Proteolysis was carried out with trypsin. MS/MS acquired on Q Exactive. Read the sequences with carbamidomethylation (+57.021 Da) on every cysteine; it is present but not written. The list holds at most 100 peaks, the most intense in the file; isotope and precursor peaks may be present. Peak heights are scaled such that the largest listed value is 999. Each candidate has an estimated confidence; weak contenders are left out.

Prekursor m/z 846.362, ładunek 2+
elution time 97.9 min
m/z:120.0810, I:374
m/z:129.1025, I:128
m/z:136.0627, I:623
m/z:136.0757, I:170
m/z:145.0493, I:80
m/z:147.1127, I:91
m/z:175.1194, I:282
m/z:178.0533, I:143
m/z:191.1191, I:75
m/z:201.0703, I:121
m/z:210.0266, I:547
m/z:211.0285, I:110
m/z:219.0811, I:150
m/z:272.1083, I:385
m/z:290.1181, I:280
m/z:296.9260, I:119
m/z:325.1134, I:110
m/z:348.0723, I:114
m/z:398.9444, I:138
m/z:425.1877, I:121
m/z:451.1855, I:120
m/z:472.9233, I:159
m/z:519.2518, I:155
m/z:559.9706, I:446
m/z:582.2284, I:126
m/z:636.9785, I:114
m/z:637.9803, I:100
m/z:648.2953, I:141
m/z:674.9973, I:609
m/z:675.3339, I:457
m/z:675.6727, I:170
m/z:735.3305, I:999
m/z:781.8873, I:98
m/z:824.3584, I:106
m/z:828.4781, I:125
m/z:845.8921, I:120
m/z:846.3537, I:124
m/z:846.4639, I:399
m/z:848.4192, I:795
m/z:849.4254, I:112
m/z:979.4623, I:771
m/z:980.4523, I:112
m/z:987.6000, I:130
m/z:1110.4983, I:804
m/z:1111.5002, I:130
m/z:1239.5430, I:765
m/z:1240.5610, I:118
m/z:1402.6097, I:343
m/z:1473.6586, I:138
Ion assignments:
175.1194	y1
519.2518	y4
648.2953	y5
735.3305	y6
848.4192	y7
979.4623	y8
1110.4983	y9
1239.5430	y10
1402.6097	y11
1473.6586	y12
219.0811	b2
290.1181	b3
582.2284	b5
201.0703	b2-H2O
272.1083	b3-H2O
451.1855	int(SAYE)
136.0757	immonium Y
849.4254	y7 isotope
1111.5002	y9 isotope
Best hit: MSAYEMMLSESQER [90%]
Chemical formula: C68H110N18O26S3
Theoretical neutral mass: 1690.7001 Da
Cleavages seen: 10 of 13
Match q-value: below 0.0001
Residues the ladder does not order: M1-S2, S11-E13